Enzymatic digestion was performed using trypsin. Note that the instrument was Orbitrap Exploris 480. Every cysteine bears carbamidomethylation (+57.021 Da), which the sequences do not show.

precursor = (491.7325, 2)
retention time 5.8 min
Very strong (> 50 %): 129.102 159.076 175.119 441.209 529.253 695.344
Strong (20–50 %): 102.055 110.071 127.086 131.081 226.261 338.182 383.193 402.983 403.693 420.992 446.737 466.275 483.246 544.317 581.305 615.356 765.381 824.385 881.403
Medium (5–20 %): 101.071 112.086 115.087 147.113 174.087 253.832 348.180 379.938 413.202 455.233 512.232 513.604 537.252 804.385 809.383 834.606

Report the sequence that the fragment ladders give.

The precursor's neutral mass is 981.450 Da, given m/z 491.7325 and charge 2+.

Stepping through the y ions from the C-terminus, beginning from water plus a proton (19.018):
y1 175.119: +156.101 = R
y2 338.182: +163.063 = Y
y3 466.275: +128.093 = K
y4 581.305: +115.030 = D
y5 695.344: +114.039 = N
y6 824.385: +129.041 = E
y7 881.403: +57.018 = G
What is left from the last y ion to MH+: 101.05 = T

Peptide matched to the spectrum: TGENDKYR, computed mass 981.452 Da.

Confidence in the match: 99%
Peaks accounted for: 102.055 [Imm-E], 112.086 [Imm-R-17], 131.081 [a2], 159.076 [b2], 175.119 [y1], 338.182 [y2], 348.180 [y5^2], 403.693 [y6-18^2], 441.209 [y7^2], 466.275 [y3], 581.305 [y4], 695.344 [y5], 824.385 [y6], 881.403 [y7]